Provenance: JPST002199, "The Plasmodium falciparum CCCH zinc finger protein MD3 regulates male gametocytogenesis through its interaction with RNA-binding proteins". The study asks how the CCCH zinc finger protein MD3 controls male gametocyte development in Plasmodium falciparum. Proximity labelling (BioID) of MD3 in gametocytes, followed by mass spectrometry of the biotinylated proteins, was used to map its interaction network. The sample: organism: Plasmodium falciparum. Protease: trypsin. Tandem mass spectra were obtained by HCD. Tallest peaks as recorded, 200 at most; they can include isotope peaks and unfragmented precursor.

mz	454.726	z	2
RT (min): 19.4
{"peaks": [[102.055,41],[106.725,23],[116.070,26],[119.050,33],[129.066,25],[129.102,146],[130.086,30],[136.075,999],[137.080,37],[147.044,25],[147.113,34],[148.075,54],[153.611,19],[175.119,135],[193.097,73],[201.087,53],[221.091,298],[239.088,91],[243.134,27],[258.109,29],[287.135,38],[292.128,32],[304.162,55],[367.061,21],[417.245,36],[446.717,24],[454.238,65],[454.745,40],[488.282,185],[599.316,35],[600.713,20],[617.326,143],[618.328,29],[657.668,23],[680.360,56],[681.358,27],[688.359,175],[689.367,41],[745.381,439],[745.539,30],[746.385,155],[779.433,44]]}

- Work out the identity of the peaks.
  {"102.055": "imm(E)", "129.066": "internal GA", "136.075": "imm(Y)", "137.080": "imm(Y) iso1", "175.119": "y1+", "193.097": "a2+", "201.087": "internal AE", "221.091": "b2+", "243.134": "internal LE", "258.109": "internal GAE", "287.135": "y2-NH3+", "292.128": "b3+", "304.162": "y2+", "417.245": "y3+", "488.282": "y4+", "599.316": "y5-H2O+", "617.326": "y5+", "618.328": "y5+ iso1", "688.359": "y6+", "689.367": "y6+ iso1", "745.381": "y7+", "746.385": "y7+ iso1"}

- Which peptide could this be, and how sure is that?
  YGAEALER [near certain, 99%]

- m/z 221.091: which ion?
  That's b2+ at m/z 221.091, in other words the first 2 residues (YG), charge 1+.

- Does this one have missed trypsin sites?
  Zero missed sites.